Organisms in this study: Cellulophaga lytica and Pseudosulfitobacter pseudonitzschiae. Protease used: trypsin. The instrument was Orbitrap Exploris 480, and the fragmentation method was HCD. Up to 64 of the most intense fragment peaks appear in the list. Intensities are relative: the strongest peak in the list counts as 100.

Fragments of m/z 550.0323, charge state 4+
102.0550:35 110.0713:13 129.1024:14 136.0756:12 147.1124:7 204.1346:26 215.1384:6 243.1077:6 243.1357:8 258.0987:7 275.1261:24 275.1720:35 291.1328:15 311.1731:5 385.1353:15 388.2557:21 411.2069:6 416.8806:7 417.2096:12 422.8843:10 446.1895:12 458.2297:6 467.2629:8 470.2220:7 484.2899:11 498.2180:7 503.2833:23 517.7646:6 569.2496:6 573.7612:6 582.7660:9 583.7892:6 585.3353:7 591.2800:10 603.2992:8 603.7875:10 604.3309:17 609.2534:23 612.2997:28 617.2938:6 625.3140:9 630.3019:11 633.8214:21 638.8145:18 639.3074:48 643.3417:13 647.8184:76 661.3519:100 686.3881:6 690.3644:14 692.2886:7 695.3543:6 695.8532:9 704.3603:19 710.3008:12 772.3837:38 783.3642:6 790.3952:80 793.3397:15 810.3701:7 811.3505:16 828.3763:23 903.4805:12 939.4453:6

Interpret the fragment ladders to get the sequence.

For precursor m/z 550.0323 and charge 4+: neutral mass 2196.100 Da.

The y series is read from the C-terminus and starts from water plus a proton (19.018):
y1 147.1124: +128.0946 = K
y2 204.1346: +57.0222 = G
y3 275.1720: +71.0374 = A
y4 388.2557: +113.0837 = L/I
y5 503.2833: +115.0276 = D
y6 604.3309: +101.0476 = T
y7 661.3519: +57.0210 = G
y8 790.3952: +129.0433 = E
y9 903.4805: +113.0853 = L/I
How far from the last y ion to MH+? 1293.63 = an unassigned stretch

b ions read from the N-terminal end; the starting point is a proton (1.007):
b2 275.1261: +274.1188 = a mass that would fit H + H
b4 446.1895: +171.0634 = maybe G + N; order not shown
b5 609.2534: +163.0639 = Y
b6 710.3008: +101.0474 = T
b7 811.3505: +101.0497 = T
b8 939.4453: +128.0948 = K

Across the two ladders, b 939.4453 to the complement of y 903.4805: 355.19 = an unassigned stretch

Result: [274.1188 Da][171.0634 Da]YTTK[355.19 Da]LEGTDLAGK, incomplete where a mass is shown. Leu and Ile weigh the same, so both are written L.

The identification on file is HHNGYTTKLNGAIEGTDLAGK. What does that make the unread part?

- HH: calculated 274.118, observed 274.1188
- NG: calculated 171.064, observed 171.0634
- LNGA: calculated 355.186, observed 355.19
Its calculated mass is 2196.092 Da, and the precursor gives 2196.100.

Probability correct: 99%
Ion assignments: y1 (147.1124), y2 (204.1346), y3 (275.1720), y4 (388.2557), y5 (503.2833), y6 (604.3309), y7 (661.3519), y8 (790.3952), y9 (903.4805), b2 (275.1261), b4 (446.1895), b5 (609.2534), b6 (710.3008), b7 (811.3505), b8 (939.4453), b8^2 (470.2220), b10^2 (583.7892), b11^2 (612.2997), b12^2 (647.8184), b13^2 (704.3603), y1-H2O (129.1024), y7-H2O (643.3417), y8-H2O (772.3837), b6-H2O (692.2886), b7-H2O (793.3397), b9-H2O^2 (517.7646), b11-H2O^2 (603.2992), b11-NH3^2 (603.7875), b12-H2O^2 (638.8145), b12-NH3^2 (639.3074), b13-H2O^2 (695.3543), b13-NH3^2 (695.8532), IE-CO internal (215.1384), NGA internal (243.1077), IE internal (243.1357), immonium E (102.0550), immonium H (110.0713), immonium Y (136.0756)